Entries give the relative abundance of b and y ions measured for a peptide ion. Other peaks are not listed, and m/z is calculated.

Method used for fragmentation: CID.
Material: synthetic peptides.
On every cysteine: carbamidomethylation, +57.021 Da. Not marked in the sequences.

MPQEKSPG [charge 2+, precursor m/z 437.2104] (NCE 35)
pk 173.092 15 (y(2))
pk 229.101 4 (b(2))
pk 260.124 5 (y(3))
pk 323.164 10 (y(6)(2+))
pk 357.159 3 (b(3))
pk 371.690 100 (y(7)(2+))
pk 388.219 4 (y(4))
pk 399.694 9 (b(7)(2+))
pk 486.202 5 (b(4))
pk 517.262 9 (y(5))
pk 614.297 12 (b(5))
pk 645.320 13 (y(6))
pk 701.329 17 (b(6))
pk 742.373 25 (y(7))

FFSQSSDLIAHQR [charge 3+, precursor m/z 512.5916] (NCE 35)
pk 295.144 14 (b(2))
pk 303.178 1 (y(2))
pk 369.224 3 (y(6)(2+))
pk 382.176 1 (b(3))
pk 440.236 2 (y(3))
pk 470.254 3 (y(8)(2+))
pk 577.799 5 (y(10)(2+))
pk 621.315 100 (y(11)(2+))
pk 624.358 1 (y(5))
pk 694.849 7 (y(12)(2+))

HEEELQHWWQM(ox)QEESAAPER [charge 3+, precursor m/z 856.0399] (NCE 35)
pk 267.109 6 (b(2))
pk 315.664 5 (y(6)(2+))
pk 380.185 2 (y(7)(2+))
pk 383.672 5 (b(6)(2+))
pk 396.151 3 (b(3))
pk 401.214 58 (y(3))
pk 444.707 5 (y(8)(2+))
pk 452.201 20 (b(7)(2+))
pk 472.251 38 (y(4))
pk 508.736 2 (y(9)(2+))
pk 525.194 11 (b(4))
pk 543.289 23 (y(5))
pk 545.241 31 (b(8)(2+))
pk 582.253 9 (y(10)(2+))
pk 630.321 61 (y(6))
pk 638.278 20 (b(5))
pk 646.283 14 (y(11)(2+))
pk 702.310 33 (b(10)(2+))
pk 739.322 11 (y(12)(2+))
pk 759.363 48 (y(7))
pk 766.337 48 (b(6))
pk 775.828 33 (b(11)(2+))
pk 832.362 50 (y(13)(2+))
pk 839.857 34 (b(12)(2+))
pk 888.406 31 (y(8))
pk 900.892 20 (y(14)(2+))
pk 903.396 48 (b(7))
pk 904.378 47 (b(13)(2+))
pk 964.921 8 (y(15)(2+))
pk 968.900 55 (b(14)(2+))
pk 1012.416 19 (b(15)(2+))
pk 1016.464 31 (y(9))
pk 1021.463 28 (y(16)(2+))
pk 1047.934 47 (b(16)(2+))
pk 1083.453 100 (b(17)(2+))
pk 1085.984 19 (y(17)(2+))
pk 1089.475 28 (b(8))
pk 1131.979 8 (b(18)(2+))
pk 1150.505 58 (y(18)(2+))
pk 1163.500 31 (y(10))
pk 1196.500 17 (b(19)(2+))
pk 1215.027 58 (y(19)(2+))
pk 1275.554 27 (b(9))
pk 1291.558 23 (y(11))
pk 1403.613 11 (b(10))
pk 1477.638 14 (y(12))
pk 1550.648 3 (b(11))
pk 1663.717 3 (y(13))
pk 1800.776 2 (y(14))

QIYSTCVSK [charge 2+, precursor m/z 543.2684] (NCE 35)
pk 234.145 25 (y(2))
pk 242.150 12 (b(2))
pk 405.213 25 (b(3))
pk 422.697 100 (y(7)(2+))
pk 479.239 25 (y(8)(2+))
pk 493.244 50 (y(4))
pk 594.292 62 (y(5))
pk 681.324 100 (y(6))
pk 844.387 75 (y(7))

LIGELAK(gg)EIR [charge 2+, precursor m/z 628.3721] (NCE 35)
pk 227.175 13 (b(2))
pk 284.197 5 (b(3))
pk 288.203 30 (y(2))
pk 365.714 2 (y(5)(2+))
pk 413.239 22 (b(4))
pk 417.246 37 (y(3))
pk 422.256 14 (y(6)(2+))
pk 484.774 3 (b(8)(2+))
pk 486.777 3 (y(7)(2+))
pk 515.288 87 (y(8)(2+))
pk 526.324 12 (b(5))
pk 541.316 1 (b(9)(2+))
pk 571.830 37 (y(9)(2+))
pk 597.361 16 (b(6))
pk 659.383 52 (y(4))
pk 730.421 78 (y(5))
pk 839.499 24 (b(7))
pk 843.505 54 (y(6))
pk 968.541 23 (b(8))
pk 972.547 7 (y(7))
pk 1029.569 100 (y(8))
pk 1081.625 31 (b(9))

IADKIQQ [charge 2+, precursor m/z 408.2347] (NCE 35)
pk 147.076 12 (y(1))
pk 185.128 31 (b(2))
pk 275.135 3 (y(2))
pk 300.155 3 (b(3))
pk 335.200 1 (b(6)(2+))
pk 351.693 10 (y(6)(2+))
pk 388.219 3 (y(3))
pk 428.250 3 (b(4))
pk 516.314 5 (y(4))
pk 541.334 5 (b(5))
pk 631.341 100 (y(5))
pk 669.393 27 (b(6))
pk 702.378 30 (y(6))

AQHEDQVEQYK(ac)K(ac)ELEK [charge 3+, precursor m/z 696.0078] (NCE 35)
pk 276.155 9 (y(2))
pk 337.162 1 (b(3))
pk 344.697 1 (y(5)(2+))
pk 355.149 2 (b(6)(2+))
pk 389.239 14 (y(3))
pk 404.683 4 (b(7)(2+))
pk 429.750 7 (y(6)(2+))
pk 466.204 2 (b(4))
pk 469.204 17 (b(8)(2+))
pk 511.282 21 (y(7)(2+))
pk 518.282 29 (y(4))
pk 533.233 23 (b(9)(2+))
pk 575.311 30 (y(8)(2+))
pk 581.231 5 (b(5))
pk 614.765 21 (b(10)(2+))
pk 639.832 21 (y(9)(2+))
pk 688.388 66 (y(5))
pk 689.367 22 (y(10)(2+))
pk 709.290 10 (b(6))
pk 753.396 3 (y(11)(2+))
pk 784.871 37 (b(12)(2+))
pk 808.358 27 (b(7))
pk 810.909 1 (y(12)(2+))
pk 849.392 35 (b(13)(2+))
pk 858.493 39 (y(6))
pk 875.431 2 (y(13)(2+))
pk 905.934 50 (b(14)(2+))
pk 937.401 25 (b(8))
pk 943.960 8 (y(14)(2+))
pk 970.455 100 (b(15)(2+))
pk 1007.989 2 (y(15)(2+))
pk 1021.556 35 (y(7))
pk 1065.460 15 (b(9))
pk 1149.615 13 (y(8))
pk 1228.523 6 (b(10))
pk 1278.658 3 (y(9))
pk 1398.628 2 (b(11))

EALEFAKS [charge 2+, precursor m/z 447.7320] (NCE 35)
pk 201.087 11 (b(2))
pk 234.145 91 (y(2))
pk 305.182 100 (y(3))
pk 314.171 5 (b(3))
pk 347.692 70 (y(6)(2+))
pk 383.211 5 (y(7)(2+))
pk 395.211 16 (b(7)(2+))
pk 452.250 98 (y(4))
pk 581.293 72 (y(5))
pk 590.282 3 (b(5))
pk 661.319 14 (b(6))
pk 694.377 23 (y(6))
pk 789.414 14 (b(7))

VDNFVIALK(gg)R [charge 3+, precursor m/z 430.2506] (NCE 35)
pk 175.119 11 (y(1))
pk 209.132 3 (y(2)(2+))
pk 215.103 17 (b(2))
pk 265.674 31 (y(3)(2+))
pk 301.193 67 (y(4)(2+))
pk 329.146 1 (b(3))
pk 357.735 60 (y(5)(2+))
pk 407.269 8 (y(6)(2+))
pk 417.257 63 (y(2))
pk 476.214 35 (b(4))
pk 480.803 13 (y(7)(2+))
pk 530.341 77 (y(3))
pk 537.825 57 (y(8)(2+))
pk 557.816 15 (b(9)(2+))
pk 575.282 68 (b(5))
pk 595.338 73 (y(9)(2+))
pk 601.378 100 (y(4))
pk 688.366 32 (b(6))
pk 714.462 33 (y(5))
pk 759.404 20 (b(7))
pk 813.531 3 (y(6))